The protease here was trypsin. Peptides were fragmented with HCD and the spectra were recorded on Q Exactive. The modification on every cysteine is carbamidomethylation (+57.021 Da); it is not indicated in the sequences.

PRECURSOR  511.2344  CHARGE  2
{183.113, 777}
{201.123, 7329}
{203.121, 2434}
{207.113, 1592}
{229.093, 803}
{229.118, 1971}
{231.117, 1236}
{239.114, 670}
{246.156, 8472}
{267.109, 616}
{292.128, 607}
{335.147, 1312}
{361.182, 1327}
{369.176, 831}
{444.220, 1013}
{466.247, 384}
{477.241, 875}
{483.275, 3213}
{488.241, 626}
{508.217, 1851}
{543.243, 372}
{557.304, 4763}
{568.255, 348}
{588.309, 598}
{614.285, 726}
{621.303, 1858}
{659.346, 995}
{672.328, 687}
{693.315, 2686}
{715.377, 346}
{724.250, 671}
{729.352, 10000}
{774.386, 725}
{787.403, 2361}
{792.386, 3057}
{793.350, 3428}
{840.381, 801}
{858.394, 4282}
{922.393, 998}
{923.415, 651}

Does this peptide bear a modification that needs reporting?
Yes, the peptide is modified: oxidation on M6.

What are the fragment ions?
y2 = 246.156 | y3 = 361.182 | y4 = 508.217 | y5 = 621.303 | y7 = 793.350 | y8 = 922.393 | b2 = 229.118 | y4-CH4SO = 444.220 | y5-CH4SO = 557.304 | y6-CH4SO = 672.328 | y7-CH4SO = 729.352 | y8-CH4SO = 858.394 | a2 = 201.123

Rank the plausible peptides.
#1 VEGDIM[Oxidation]DAR: 99%

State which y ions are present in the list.
y2, y3, y4, y5, y7 and y8.

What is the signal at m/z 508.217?
The ion observed at m/z 508.217 is y4. It represents the last 4 residues (MDAR), charge 1+.

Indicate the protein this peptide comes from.
Uncharacterized protein (LMXM_14_1220, E9APW9), residues 452 to 460.